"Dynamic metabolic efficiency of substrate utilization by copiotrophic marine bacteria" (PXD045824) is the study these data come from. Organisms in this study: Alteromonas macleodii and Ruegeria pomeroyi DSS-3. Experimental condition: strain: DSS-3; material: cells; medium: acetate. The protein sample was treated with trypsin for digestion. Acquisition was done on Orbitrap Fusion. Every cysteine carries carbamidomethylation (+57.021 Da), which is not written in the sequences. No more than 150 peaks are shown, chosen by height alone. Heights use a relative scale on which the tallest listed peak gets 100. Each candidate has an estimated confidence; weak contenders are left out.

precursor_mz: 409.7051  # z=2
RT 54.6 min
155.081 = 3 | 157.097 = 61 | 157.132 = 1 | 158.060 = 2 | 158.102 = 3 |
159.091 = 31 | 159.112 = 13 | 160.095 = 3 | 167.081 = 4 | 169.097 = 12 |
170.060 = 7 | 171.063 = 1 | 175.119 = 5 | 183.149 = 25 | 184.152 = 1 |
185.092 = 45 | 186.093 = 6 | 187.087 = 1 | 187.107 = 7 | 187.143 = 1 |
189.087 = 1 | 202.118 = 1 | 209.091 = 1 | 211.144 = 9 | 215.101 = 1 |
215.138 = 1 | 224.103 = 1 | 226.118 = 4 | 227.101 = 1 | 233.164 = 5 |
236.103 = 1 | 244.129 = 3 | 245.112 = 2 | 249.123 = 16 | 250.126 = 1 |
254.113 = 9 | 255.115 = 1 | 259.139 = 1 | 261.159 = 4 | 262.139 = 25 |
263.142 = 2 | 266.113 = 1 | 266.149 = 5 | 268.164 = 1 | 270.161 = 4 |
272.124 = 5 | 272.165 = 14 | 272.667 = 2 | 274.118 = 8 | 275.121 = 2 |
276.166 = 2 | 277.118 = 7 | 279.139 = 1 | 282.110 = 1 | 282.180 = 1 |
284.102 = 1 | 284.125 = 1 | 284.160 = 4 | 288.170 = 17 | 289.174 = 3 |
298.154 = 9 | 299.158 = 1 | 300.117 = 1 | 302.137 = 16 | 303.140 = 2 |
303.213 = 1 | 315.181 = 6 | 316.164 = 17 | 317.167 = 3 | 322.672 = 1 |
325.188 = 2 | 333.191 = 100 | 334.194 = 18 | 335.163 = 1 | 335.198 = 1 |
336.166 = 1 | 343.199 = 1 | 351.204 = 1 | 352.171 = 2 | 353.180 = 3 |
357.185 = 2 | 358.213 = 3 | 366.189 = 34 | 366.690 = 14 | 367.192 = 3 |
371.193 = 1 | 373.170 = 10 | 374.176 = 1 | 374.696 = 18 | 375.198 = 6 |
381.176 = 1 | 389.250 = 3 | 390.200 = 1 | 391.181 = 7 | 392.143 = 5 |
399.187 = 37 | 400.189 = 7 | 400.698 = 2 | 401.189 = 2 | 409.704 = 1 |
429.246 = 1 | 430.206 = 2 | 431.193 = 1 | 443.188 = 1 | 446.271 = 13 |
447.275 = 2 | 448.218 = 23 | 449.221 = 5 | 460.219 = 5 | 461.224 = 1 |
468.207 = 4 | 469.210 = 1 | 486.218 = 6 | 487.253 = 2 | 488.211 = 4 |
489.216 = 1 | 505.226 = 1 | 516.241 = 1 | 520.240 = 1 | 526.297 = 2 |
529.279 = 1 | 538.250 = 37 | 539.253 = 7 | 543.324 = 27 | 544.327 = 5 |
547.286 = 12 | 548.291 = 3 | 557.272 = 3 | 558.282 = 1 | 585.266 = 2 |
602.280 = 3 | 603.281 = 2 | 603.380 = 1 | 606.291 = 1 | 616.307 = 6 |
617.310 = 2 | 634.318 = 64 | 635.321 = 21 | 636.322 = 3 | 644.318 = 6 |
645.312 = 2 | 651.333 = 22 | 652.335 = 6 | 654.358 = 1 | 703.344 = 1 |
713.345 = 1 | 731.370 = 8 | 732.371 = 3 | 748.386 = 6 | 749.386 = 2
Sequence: SPSVDWK
Chance of being right: 99%
Modifications: none; Share of listed intensity explained: 57%; Cleavages seen: 5 of 6; Taxon: Ruegeria pomeroyi; Observed mass: 817.396 Da; Order not fixed by the main ion series: W6-K7
Fragment annotation:
m/z 333.19: y(2)
m/z 448.22: y(3)
m/z 547.29: y(4)
m/z 634.32: y(5)
m/z 731.37: y(6)
m/z 366.19: y(6) 2+
m/z 185.09: b(2)
m/z 272.12: b(3)
m/z 371.19: b(4)
m/z 486.22: b(5)
m/z 315.18: y(2)-H2O
m/z 316.16: y(2)-NH3
m/z 430.21: y(3)-H2O
m/z 431.19: y(3)-NH3
m/z 529.28: y(4)-H2O
m/z 616.31: y(5)-H2O
m/z 357.19: y(6)-H2O 2+
m/z 167.08: b(2)-H2O
m/z 254.11: b(3)-H2O
m/z 353.18: b(4)-H2O
m/z 468.21: b(5)-H2O
m/z 157.10: a(2)
m/z 244.13: a(3)
m/z 343.20: a(4)
m/z 400.70: prec-H2O 2+
m/z 409.70: prec 2+
m/z 159.11: int SV-CO
m/z 187.11: int SV
m/z 215.10: int VD
m/z 266.15: int PSV-H2O
m/z 284.16: int PSV
m/z 399.19: int PSVD
m/z 488.21: int SVDW
m/z 585.27: int PSVDW
m/z 159.09: W immonium
m/z 158.10: a(2) iso1
m/z 160.10: W immonium iso1
m/z 186.09: b(2) iso1
m/z 255.12: b(3)-H2O iso1
m/z 317.17: y(2)-NH3 iso1
m/z 334.19: y(2) iso1
m/z 335.20: y(2) iso2
m/z 366.69: y(6) 2+ iso1
m/z 367.19: y(6) 2+ iso2
m/z 400.19: int PSVD iso1
m/z 401.19: int PSVD iso2
m/z 449.22: y(3) iso1
m/z 469.21: b(5)-H2O iso1
m/z 489.22: int SVDW iso1
m/z 548.29: y(4) iso1
m/z 617.31: y(5)-H2O iso1
m/z 635.32: y(5) iso1
m/z 636.32: y(5) iso2
m/z 732.37: y(6) iso1
Likely interfering peptide: APIFEDK, charge 2, m/z 410.22; its peaks: b(2) 169.10, y(2) 262.14, b(3) 282.18, y(3) 391.18, b(4) 429.25, y(4) 538.25, y(5) 651.33, y(6) 748.39